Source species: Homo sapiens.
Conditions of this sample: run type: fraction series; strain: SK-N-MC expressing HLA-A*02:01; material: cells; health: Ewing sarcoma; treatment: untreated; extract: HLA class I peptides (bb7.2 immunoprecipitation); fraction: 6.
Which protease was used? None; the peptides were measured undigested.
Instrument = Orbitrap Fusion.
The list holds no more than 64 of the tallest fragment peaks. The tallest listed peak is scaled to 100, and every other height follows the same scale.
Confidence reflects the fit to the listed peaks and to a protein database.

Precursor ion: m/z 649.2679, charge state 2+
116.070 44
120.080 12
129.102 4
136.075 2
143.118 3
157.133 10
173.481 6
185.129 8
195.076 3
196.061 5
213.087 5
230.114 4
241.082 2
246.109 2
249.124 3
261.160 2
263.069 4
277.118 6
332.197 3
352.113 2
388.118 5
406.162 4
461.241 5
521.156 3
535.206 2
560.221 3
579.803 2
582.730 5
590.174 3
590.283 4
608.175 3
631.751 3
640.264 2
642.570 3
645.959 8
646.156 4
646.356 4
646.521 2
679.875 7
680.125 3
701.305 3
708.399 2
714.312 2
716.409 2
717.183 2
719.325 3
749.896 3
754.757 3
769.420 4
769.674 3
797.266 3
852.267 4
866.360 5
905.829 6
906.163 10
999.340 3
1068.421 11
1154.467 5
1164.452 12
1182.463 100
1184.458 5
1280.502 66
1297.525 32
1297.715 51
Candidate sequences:
#1 ALFEEEM(ox)DSNP (confidence 99%)
Modifications: oxidation on M7 | Chemical formula: C54H80N12O23S | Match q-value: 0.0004 | Source protein: Solute carrier family 12 member 7 (SLC12A7, Q9Y666) | Residues: 70-80 | Taxon: Homo sapiens | Measured neutral mass: 1296.521 Da
Assigned peaks:
mz,ion
116.070,y1
120.080,Imm-F
157.133,a2
185.129,b2
213.087,y2-NH3
230.114,y2
249.124,int. FE-CO
261.160,int. LF
263.069,int. M(ox)D
277.118,int. FE
332.197,b3
406.162,int. FEE
461.241,b4
521.156,int. EEM(ox)D
535.206,int. FEEE
590.283,b5
640.264,precursor-H2O(2+)
719.325,b6
866.360,b7
1068.421,b9
1154.467,a10
1164.452,b10-H2O
1182.463,b10
1297.525,precursor